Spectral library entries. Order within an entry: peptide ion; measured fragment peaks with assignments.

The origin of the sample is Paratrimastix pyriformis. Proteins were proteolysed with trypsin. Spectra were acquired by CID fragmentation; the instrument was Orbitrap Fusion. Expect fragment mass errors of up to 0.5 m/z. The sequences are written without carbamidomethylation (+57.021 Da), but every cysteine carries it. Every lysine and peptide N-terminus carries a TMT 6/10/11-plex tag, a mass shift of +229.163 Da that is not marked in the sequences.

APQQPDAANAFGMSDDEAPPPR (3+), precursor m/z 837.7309
<pre>
- 301.14 : 10 b1
- 369.34 : 8 y3
- 466.25 : 100 y4
- 467.26 : 7 y4 isotope
- 526.40 : 7 b3
- 537.37 : 18 y5
- 597.21 : 24
- 597.82 : 15
- 630.33 : 8
- 654.45 : 22 b4
- 659.60 : 7
- 670.79 : 14 b11^2+
- 699.18 : 18 b12^2+
- 706.17 : 12
- 715.18 : 7
- 733.90 : 36
- 788.71 : 7
- 793.33 : 8
- 799.51 : 8 b14-H2O^2+
- 801.89 : 7
- 819.48 : 8
- 820.59 : 8
- 825.54 : 13
- 853.03 : 7
- 896.29 : 8 y8
- 983.32 : 8 y9
- 984.17 : 9
- 987.84 : 13 b17^2+
- 988.45 : 8
- 1008.71 : 11 b8
- 1014.33 : 7
- 1015.00 : 9
- 1023.59 : 71 b18^2+
- 1038.51 : 7
- 1071.84 : 8 b19^2+
- 1171.61 : 7 y11
- 1193.69 : 14 b10
- 1318.74 : 9 y12
- 1340.91 : 28 b11
- 1528.87 : 9 b13
</pre>
Assignment confidence: 99%

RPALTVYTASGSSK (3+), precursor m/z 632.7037
<pre>
- 376.36 : 17 y1
- 384.99 : 7 b5^2+
- 420.48 : 8
- 434.47 : 21 b6^2+
- 463.34 : 27 y2
- 464.45 : 7 y2 isotope
- 502.07 : 8
- 516.14 : 49 b7^2+
- 533.34 : 9 y3-NH3
- 544.67 : 21
- 550.37 : 27 y3
- 551.45 : 7 y3 isotope
- 552.62 : 9
- 557.61 : 29
- 566.64 : 80 b8^2+
- 580.07 : 11
- 588.16 : 7
- 593.19 : 53
- 602.22 : 100 b9^2+
- 607.38 : 57 y4
- 608.57 : 19 y4 isotope
- 618.31 : 9
- 621.03 : 29
- 626.88 : 24 precursor-H2O^3+
- 645.66 : 50 b10^2+
- 665.25 : 25
- 674.22 : 32 b11^2+
- 694.39 : 65 y5
- 695.53 : 25 y5 isotope
- 717.75 : 35 b12^2+
- 752.16 : 11 b13-H2O^2+
- 761.24 : 14 b13^2+
- 765.44 : 26 y6
- 766.49 : 10 y6 isotope
- 866.43 : 15 y7
- 867.49 : 20 b6
- 868.55 : 7 b6 isotope
- 870.03 : 14
- 1030.64 : 10 b7
- 1031.73 : 8 b7 isotope
</pre>
Assignment confidence: 99%

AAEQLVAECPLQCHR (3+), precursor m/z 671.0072
<pre>
- 230.17 : 28
- 371.64 : 28
- 372.36 : 24 b2
- 376.34 : 22
- 405.88 : 20 y6^2+
- 421.62 : 59
- 457.13 : 31 b7^2+
- 486.11 : 67 y7^2+
- 585.87 : 27 y9^2+
- 600.99 : 22
- 622.45 : 29
- 623.31 : 23
- 629.35 : 79 b4
- 633.07 : 37
- 635.26 : 27 y10^2+
- 636.05 : 20
- 639.15 : 61
- 646.76 : 38
- 649.81 : 32 b10^2+
- 650.51 : 54
- 655.30 : 48
- 659.85 : 20
- 662.26 : 54
- 719.29 : 27
- 720.06 : 25
- 742.33 : 59 b5
- 743.46 : 46
- 744.95 : 39
- 810.40 : 100 y6
- 811.49 : 41 y6 isotope
- 841.50 : 48 b6
- 843.32 : 25
- 912.60 : 25 b7
- 913.50 : 21
- 970.38 : 24 y7
- 971.42 : 27
- 1041.59 : 26 b8
- 1042.56 : 26
- 1170.65 : 28 y9
- 1171.60 : 20 y9 isotope
</pre>
Assignment confidence: 99%

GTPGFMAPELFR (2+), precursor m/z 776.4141
<pre>
- 230.41 : 5
- 287.38 : 11 b1
- 316.30 : 4
- 340.23 : 4
- 344.29 : 8
- 360.30 : 17 a2
- 388.35 : 28 b2
- 435.29 : 17 y3
- 487.17 : 4
- 619.23 : 3
- 644.39 : 9 y5-NH3
- 661.22 : 18 y5
- 684.28 : 4
- 687.71 : 6
- 689.35 : 19 b5
- 732.10 : 8
- 732.72 : 6 y6
- 745.05 : 5
- 754.40 : 50
- 755.38 : 11
- 758.25 : 7
- 761.85 : 4
- 764.69 : 5
- 767.44 : 62 precursor-H2O^2+
- 768.24 : 4
- 820.35 : 17 b6
- 863.55 : 22 y7
- 891.45 : 49 b7
- 1067.65 : 8 y9
- 1117.65 : 22 b9
- 1164.80 : 100 y10
- 1230.83 : 10 b10
- 1265.73 : 7 y11
- 1322.72 : 9
- 1377.86 : 17 b11
- 1393.84 : 6
- 1394.85 : 10
- 1395.80 : 22
- 1396.81 : 15
- 1398.10 : 8
</pre>
Assignment confidence: 99%